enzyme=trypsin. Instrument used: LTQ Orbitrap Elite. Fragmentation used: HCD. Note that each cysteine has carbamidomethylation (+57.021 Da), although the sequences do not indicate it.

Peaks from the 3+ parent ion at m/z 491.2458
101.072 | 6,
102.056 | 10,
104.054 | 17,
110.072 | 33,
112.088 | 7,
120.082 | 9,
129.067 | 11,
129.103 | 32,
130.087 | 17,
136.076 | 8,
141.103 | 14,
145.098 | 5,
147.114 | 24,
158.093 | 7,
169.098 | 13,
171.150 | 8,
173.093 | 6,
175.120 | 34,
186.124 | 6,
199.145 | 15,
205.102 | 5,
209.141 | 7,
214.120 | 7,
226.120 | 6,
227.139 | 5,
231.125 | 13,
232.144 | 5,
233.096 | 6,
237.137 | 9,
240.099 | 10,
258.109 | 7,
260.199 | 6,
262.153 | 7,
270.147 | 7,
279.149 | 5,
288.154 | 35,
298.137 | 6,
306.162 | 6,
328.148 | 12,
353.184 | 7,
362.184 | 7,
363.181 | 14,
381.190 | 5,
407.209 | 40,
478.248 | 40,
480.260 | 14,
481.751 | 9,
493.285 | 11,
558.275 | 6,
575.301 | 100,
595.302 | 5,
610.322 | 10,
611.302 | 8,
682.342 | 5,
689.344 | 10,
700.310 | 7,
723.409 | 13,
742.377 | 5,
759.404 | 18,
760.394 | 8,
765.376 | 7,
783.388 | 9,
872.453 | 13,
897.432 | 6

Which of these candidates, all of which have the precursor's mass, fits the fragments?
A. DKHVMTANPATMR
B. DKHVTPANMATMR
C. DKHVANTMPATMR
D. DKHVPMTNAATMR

A; DKHVMTANPATMR.

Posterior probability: 0.99
Annotation: 104.054 is imm. M; 110.072 is imm. H; 112.088 is imm. R-NH3; 141.103 is int PA-CO; 145.098 is int TA-CO; 158.093 is y1-NH3+; 169.098 is int PA; 173.093 is int TA; 175.120 is y1+; 205.102 is int MT-CO; 209.141 is int HV-CO; 226.120 is b2-H2O+; 233.096 is int MT; 237.137 is int HV; 270.147 is int PAT; 279.149 is y5-H2O++; 288.154 is y5++; 306.162 is y2+; 363.181 is b3-H2O+; 381.190 is b3+; 407.209 is y3+; 478.248 is y4+; 480.260 is b4+; 558.275 is y5-NH3+; 575.301 is y5+; 611.302 is b5+; 689.344 is y6+; 742.377 is y7-H2O+; 765.376 is b7-H2O+; 783.388 is b7+; 897.432 is b8+